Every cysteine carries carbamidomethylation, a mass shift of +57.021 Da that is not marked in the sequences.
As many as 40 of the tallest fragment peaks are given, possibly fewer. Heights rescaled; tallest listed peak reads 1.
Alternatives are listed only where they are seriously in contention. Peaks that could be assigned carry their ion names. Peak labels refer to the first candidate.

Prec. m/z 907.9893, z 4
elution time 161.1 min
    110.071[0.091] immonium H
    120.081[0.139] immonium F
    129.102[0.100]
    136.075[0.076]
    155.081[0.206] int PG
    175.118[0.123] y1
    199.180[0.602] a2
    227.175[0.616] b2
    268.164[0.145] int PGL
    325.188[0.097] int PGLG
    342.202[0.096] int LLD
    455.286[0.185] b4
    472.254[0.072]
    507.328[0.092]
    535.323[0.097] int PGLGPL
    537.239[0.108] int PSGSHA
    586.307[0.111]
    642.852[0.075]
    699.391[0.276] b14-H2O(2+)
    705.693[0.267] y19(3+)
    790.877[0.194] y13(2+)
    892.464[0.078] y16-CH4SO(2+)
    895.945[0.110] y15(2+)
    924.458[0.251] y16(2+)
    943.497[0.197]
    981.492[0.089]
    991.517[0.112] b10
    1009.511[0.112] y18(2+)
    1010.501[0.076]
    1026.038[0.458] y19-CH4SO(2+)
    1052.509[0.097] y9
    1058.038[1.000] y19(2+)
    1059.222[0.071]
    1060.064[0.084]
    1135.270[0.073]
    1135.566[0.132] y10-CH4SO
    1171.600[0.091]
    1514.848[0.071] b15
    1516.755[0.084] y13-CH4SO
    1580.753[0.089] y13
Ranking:
- LLLDPSGSHAPLLTVPGLGPLPFHFAQSLM[Oxidation]TTER	good, 90%
PTMs: oxidation on M30 | Mass error: +4.3 ppm | Matched intensity: 83% | Bond coverage: 10 of 33 | From protein: Histone deacetylase 7 (HDAC7, Q8WUI4) | Taxon: Homo sapiens

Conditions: The sample analysed here came from Homo sapiens. Sample conditions: strain: primary erythroid progenitor (CFU-E) cells; material: whole cell lysate; clinical group: healthy donor; treatment: unstimulated, growth factor deprived; method: label-free LC-MS/MS, Q Exactive. Fragment ions were generated by HCD.